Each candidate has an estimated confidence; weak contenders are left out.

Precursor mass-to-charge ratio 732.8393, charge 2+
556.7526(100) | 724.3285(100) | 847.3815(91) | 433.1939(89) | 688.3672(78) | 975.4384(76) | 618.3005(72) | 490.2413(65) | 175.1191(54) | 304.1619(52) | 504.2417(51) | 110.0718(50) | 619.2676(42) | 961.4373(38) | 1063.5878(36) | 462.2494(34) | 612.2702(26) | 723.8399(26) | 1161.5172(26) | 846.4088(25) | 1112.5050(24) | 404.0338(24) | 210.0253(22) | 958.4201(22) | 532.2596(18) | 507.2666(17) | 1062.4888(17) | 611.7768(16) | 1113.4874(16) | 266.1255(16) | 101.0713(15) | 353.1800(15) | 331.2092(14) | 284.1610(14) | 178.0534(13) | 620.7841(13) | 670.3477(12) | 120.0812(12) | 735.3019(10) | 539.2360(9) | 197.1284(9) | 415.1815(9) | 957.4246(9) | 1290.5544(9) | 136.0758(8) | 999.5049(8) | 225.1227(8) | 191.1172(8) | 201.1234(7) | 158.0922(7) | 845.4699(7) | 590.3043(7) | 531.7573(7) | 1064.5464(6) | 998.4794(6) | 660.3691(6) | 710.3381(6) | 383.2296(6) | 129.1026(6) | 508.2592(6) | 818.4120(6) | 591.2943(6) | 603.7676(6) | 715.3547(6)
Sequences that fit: {"(pyro)-QIQHQLDDAEER": "almost certain"}
Intensity explained: 70%
Backbone bonds with an ion: 8 of 11
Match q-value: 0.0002
Source protein: Unc-54 (WBGene00117763, A0A2A6B7G8)
Protein positions: 1917-1928
Species: Pristionchus pacificus
Measured neutral mass: 1463.664 Da
Annotation:
m/z 175.1191: y1
m/z 304.1619: y2
m/z 504.2417: y4
m/z 619.2676: y5
m/z 847.3815: y7
m/z 975.4384: y8
m/z 1112.5050: y9
m/z 556.7526: y9(2+)
m/z 620.7841: y10(2+)
m/z 225.1227: b2
m/z 353.1800: b3
m/z 490.2413: b4
m/z 618.3005: b5
m/z 846.4088: b7
m/z 961.4373: b8
m/z 1161.5172: b10
m/z 1290.5544: b11
m/z 158.0922: y1-NH3
m/z 957.4246: y8-H2O
m/z 958.4201: y8-NH3
m/z 611.7768: y10-H2O(2+)
m/z 612.2702: y10-NH3(2+)
m/z 197.1284: a2
m/z 462.2494: a4
m/z 590.3043: a5
m/z 818.4120: a7
m/z 723.8399: p-H2O(2+)
m/z 724.3285: p-NH3(2+)
m/z 266.1255: QH internal
m/z 415.1815: LDDA internal
m/z 507.2666: IQHQ internal
m/z 101.0713: imm Q
m/z 110.0718: imm H

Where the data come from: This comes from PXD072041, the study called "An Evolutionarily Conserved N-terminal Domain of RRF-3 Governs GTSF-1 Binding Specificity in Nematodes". Organisms in this study: Caenorhabditis briggsae and Pristionchus pacificus. Experimental condition: material: whole animals (gravid adults); genotype: wild type; treatment: IgG control (rabbit IgG); time: adult; extract: immunoprecipitation. For digestion, trypsin was used. Instrument: Q Exactive Plus; fragmentation: HCD.